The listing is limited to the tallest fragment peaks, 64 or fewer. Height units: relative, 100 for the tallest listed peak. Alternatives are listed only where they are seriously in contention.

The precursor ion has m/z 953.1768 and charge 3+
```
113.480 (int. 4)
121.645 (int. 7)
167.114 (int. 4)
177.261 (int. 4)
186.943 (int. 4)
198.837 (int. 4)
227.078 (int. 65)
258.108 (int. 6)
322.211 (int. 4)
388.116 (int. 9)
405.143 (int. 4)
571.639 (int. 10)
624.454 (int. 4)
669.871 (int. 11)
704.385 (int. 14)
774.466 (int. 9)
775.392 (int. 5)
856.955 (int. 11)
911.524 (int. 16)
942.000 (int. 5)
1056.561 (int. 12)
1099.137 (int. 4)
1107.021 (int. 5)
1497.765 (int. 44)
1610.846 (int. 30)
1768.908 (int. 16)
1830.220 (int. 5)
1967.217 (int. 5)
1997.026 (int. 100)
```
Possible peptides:
* [+304.2071]-LQVEHPVTEC[+57.0215]ITGLDLVQEM[+15.9949]IL (moderate)
Precursor neutral mass: 2856.509 Da
Peak labels: 774.466 is b4, 911.524 is b5, 1497.765 is b10, 1610.846 is b11, 1768.908 is b13, 1997.026 is b15, 258.108 is int. QE, 405.143 is int. QEM[+15.9949]

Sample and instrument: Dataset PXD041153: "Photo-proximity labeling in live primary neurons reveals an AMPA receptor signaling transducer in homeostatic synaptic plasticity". Biological source: Rattus norvegicus. The digestion used trypsin. The instrument in this experiment was Orbitrap Exploris 480. Charge deconvolution was applied to those fragments whose charge was readable.